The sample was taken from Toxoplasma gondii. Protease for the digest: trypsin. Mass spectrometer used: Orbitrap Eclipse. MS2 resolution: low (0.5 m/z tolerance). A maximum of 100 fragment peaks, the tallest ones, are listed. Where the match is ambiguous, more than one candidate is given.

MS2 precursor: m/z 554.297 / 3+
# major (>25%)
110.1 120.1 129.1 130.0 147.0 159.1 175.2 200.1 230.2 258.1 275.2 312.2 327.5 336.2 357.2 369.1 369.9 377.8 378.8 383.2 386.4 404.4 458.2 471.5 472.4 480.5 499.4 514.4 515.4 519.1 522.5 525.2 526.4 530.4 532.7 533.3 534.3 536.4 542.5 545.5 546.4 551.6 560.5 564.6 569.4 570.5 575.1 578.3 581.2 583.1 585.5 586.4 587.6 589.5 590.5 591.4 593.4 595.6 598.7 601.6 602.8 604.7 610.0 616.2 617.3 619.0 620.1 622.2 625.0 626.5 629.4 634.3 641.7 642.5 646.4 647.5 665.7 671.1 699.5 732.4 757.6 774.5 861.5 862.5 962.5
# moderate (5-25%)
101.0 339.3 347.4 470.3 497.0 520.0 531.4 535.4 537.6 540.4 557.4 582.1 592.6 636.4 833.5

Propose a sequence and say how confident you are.
TKIENLTSQLEEQK, 99%

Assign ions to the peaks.
147.0 (y(1)), 230.2 (b(2)), 275.2 (y(2)), 404.4 (y(3)), 533.3 (y(4)), 586.4 (b(5)), 595.6 (y(10)^2+), 629.4 (b(11)^2+), 646.4 (y(5)), 647.5 (y(5) isotope), 699.5 (b(6)), 774.5 (y(6)), 861.5 (y(7)), 862.5 (y(7) isotope), 962.5 (y(8))

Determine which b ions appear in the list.
b2, b5, b6 and b11.

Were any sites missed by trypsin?
1 left uncut: after K2.

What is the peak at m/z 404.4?
The m/z 404.4 peak is y(3), meaning the last 3 residues (EQK), charge 1+.

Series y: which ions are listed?
y1, y2, y3, y4, y5, y6, y7, y8 and y10.